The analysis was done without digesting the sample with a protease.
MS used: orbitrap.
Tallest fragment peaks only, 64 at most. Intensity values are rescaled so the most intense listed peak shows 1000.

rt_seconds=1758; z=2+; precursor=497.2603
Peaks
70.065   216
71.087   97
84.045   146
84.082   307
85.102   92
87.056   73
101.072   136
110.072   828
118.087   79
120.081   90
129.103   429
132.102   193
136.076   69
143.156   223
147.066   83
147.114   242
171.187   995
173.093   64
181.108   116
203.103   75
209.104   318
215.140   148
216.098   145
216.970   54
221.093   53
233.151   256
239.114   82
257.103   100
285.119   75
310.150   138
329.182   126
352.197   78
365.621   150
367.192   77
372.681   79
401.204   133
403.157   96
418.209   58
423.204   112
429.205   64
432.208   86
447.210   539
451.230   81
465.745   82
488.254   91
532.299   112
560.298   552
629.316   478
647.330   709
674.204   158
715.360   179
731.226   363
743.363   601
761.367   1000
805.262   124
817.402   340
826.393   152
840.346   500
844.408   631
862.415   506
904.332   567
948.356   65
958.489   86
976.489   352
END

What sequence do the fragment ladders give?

A precursor at m/z 497.2603 with charge 2+ means a neutral mass of 992.506 Da.

Starting from a proton (1.007), the b series reads from the N-terminus:
b2 209.104: +208.097 = perhaps A + H (order unknown)
b3 310.150: +101.046 = T
b4 447.210: +137.060 = H
b5 560.298: +113.088 = L/I
b6 647.330: +87.032 = S
b7 761.367: +114.037 = N
b8 862.415: +101.048 = T
From the final b ion to the whole peptide (MH+ minus water): 113.09 = L/I

Result: [208.097]THLSNTL, incomplete where a mass is shown. Mass does not tell L from I, so L stands for either.

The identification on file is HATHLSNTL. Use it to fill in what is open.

HA accounts for the 208.097 gap (calc. 208.096).
Peptide mass: 992.504 Da (calculated).

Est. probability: 0.99
Labelled peaks: N immonium at 87.056; H immonium at 110.072; y(1) at 132.102; int AT at 173.093; a(2) at 181.108; b(2) at 209.104; y(2)-H2O at 215.140; int NT at 216.098; y(2) at 233.151; int TH at 239.114; b(3) at 310.150; y(3)-H2O at 329.182; int THL at 352.197; b(7)-NH3 2+ at 372.681; b(8)-NH3 2+ at 423.204; b(4)-H2O at 429.205; b(4) at 447.210; prec-H2O 2+ at 488.254; a(5) at 532.299; b(5) at 560.298; b(6)-H2O at 629.316; b(6) at 647.330; b(7)-H2O at 743.363; b(7) at 761.367; b(8)-H2O at 844.408; b(8) at 862.415